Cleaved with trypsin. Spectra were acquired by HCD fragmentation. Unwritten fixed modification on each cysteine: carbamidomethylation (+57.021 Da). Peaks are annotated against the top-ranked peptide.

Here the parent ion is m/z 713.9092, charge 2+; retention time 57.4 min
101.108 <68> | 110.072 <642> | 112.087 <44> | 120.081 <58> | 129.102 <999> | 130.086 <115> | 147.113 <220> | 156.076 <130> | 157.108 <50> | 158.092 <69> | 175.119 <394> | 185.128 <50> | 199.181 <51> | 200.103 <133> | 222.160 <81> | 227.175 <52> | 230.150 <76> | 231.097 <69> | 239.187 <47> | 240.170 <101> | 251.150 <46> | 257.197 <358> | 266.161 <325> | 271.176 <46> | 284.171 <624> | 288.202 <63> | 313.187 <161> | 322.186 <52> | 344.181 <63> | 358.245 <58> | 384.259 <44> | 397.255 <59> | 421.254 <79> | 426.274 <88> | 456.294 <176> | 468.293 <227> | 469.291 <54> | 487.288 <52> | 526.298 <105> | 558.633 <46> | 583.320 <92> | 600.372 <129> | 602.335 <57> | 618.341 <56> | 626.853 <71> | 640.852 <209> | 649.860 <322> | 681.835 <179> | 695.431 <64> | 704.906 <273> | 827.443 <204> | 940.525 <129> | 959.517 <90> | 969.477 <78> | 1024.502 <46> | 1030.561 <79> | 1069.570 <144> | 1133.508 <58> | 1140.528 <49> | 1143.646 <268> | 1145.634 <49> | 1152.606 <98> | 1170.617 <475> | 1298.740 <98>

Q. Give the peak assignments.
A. y(1) +K at 147.113, y(2) +H at 284.171, y(3) +I at 397.255, y(4) +A at 468.293, y(5) +D at 583.320, y(7) +IM at 827.443, y(8) +L at 940.525, y(9) +E at 1069.570, y(10) +T at 1170.617, y(11)^2 +K at 649.860, b(2) +KK at 257.197, b(3) +T at 358.245, b(4) +E at 487.288, b(5) +L at 600.372, b(8) +IMD at 959.517, b(9) +A at 1030.561, b(10) +I at 1143.646, b(11)^2 +H at 640.852, y(1)-H2O at 129.102, y(1)-NH3 at 130.086, y(2)-H2O at 266.161, y(10)-H2O at 1152.606, b(2)-H2O at 239.187, b(2)-NH3 at 240.170, a(1) at 101.108, precursor-H2O^2 at 704.906, AI internal at 185.128, LI-CO internal at 199.181, LI internal at 227.175, KT internal at 230.150, TE internal at 231.097, IH internal at 251.150, AIH internal at 322.186, TEL internal at 344.181, H immonium at 110.072

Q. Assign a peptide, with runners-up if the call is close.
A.
#1 KKTELIMDAIHK | 0.99

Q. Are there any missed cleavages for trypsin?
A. Missed after K1 and K2; count 2.